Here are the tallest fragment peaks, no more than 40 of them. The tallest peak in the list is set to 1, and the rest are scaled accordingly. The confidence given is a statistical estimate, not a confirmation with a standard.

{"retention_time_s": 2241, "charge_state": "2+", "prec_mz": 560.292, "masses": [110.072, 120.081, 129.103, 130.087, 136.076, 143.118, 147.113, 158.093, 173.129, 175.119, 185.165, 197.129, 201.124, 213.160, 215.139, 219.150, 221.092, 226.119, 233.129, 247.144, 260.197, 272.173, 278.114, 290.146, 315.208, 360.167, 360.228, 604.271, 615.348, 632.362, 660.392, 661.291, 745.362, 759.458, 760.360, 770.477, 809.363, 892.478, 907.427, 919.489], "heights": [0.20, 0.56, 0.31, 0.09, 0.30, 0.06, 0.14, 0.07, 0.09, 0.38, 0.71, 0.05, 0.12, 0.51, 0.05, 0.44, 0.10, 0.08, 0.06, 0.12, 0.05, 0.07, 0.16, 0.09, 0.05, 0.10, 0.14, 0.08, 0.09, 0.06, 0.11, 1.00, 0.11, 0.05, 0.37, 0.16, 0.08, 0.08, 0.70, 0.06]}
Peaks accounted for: y(6) 661.291, a(2) 185.165, y(8) 907.427, immonium F 120.081, b(2) 213.160, internal-VF-28 219.150, y(1) 175.119, y(7) 760.360, b(3) 360.228, internal-VF 247.144, y(2) 290.146, y(5) 604.271, y(1)-17 158.093
Interpretation: LVFVGANEDR
Conf.: 99%
Modifications: none
Theoretical neutral mass: 1118.5720 Da
Bond coverage: 6 of 9
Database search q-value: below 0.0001
Taxon: Homo sapiens
Neutral mass: 1118.569 Da
Residues the ladder does not order: L1-V2, A6-E8

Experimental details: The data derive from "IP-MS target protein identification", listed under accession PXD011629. Recorded for this sample: material: SDS-PAGE gel band of immunoprecipitate; treatment: immunoprecipitation with monoclonal antibody; extract: antibody pull-down, in-gel digest. Protease for the digest: trypsin. Acquired with HCD fragmentation.